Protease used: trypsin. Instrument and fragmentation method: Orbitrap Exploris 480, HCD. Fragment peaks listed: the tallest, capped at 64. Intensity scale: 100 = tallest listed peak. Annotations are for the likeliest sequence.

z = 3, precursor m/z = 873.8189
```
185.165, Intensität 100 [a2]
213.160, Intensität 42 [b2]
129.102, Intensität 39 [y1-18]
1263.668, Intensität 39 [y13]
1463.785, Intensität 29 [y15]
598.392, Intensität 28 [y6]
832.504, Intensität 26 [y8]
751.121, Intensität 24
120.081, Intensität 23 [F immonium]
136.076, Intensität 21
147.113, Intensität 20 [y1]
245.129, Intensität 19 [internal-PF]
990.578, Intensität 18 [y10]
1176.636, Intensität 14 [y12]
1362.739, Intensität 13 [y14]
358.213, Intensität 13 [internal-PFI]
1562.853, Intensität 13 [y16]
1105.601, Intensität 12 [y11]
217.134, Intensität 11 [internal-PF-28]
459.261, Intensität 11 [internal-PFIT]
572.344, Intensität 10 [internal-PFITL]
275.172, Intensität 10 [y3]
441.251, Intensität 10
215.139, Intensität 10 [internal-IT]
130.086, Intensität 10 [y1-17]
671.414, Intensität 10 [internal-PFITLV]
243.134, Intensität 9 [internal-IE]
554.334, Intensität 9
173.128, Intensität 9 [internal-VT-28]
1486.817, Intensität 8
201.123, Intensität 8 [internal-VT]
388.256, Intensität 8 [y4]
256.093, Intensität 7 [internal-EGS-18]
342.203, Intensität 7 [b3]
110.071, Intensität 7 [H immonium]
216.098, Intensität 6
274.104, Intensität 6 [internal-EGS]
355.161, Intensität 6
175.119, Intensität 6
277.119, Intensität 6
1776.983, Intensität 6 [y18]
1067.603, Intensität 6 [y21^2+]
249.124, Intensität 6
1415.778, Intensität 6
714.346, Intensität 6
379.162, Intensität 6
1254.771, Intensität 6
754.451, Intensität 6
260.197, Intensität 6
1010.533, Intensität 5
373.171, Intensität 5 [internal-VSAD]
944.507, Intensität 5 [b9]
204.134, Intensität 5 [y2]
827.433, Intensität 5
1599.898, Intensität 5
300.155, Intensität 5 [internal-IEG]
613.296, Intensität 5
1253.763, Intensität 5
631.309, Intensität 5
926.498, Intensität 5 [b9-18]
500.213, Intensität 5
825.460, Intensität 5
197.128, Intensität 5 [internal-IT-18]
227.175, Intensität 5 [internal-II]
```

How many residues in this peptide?
Length: 26 residues.

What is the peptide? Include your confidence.
VIEGSPFITLVTVSADGTPHPIIAGK
Estimated confidence: confident, 99%
Also possible: none found

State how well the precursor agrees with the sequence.
The expected m/z is 873.8179, making the error +1.1 ppm.